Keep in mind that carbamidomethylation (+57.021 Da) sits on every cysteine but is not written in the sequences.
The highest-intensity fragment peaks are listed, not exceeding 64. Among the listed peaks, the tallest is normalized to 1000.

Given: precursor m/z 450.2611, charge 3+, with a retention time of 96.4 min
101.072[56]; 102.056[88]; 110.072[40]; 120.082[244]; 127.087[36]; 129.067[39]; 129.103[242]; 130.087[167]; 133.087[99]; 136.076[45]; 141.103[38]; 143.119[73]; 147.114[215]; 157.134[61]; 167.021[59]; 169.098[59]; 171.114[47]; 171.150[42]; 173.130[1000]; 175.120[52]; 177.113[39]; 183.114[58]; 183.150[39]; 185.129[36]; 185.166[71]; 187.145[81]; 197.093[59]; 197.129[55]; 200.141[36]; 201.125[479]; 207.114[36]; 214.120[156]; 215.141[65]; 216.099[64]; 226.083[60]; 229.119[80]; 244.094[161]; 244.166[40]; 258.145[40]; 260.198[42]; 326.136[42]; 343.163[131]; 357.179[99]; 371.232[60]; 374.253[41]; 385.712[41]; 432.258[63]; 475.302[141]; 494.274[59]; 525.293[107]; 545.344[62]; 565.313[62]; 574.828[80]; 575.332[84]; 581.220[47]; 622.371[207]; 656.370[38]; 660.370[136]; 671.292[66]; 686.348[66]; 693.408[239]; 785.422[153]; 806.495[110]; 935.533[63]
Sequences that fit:
#1 SLVNELAFTARK: secure, 99%
Mods: none; Molecular formula: C60H101N17O18; Monoisotopic mass: 1347.7510 Da; Matched intensity: 66%; Bonds covered: 9 of 11; Source protein: Delta(3,5)-Delta(2,4)-dienoyl-CoA isomerase, mitochondrial (ECH1, Q13011); Residues: 220-231; Precursor neutral mass: 1347.761 Da
Fragment assignments:
a2: 173.130
b2: 201.125
imm. F: 120.082
y1-H2O: 129.103
y6: 693.408
y1: 147.114
y5: 622.371
y1-NH3: 130.087
NE internal: 244.094
VN internal: 214.120
y4: 475.302
VNE internal: 343.163
y7: 806.495
y9^2: 525.293
NEL internal: 357.179
imm. E: 102.056
y10^2 isotope: 575.332
y10^2: 574.828
NE-CO internal: 216.099
y8: 935.533
LA-CO internal: 157.134
NE-H2O internal: 226.083
b2-H2O: 183.114
y3: 374.253
b6: 656.370
LA internal: 185.129

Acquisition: The biological material was derived from Homo sapiens. Recorded for this sample: method: Q Exactive, LC-MS/MS. MS/MS fragmentation: HCD.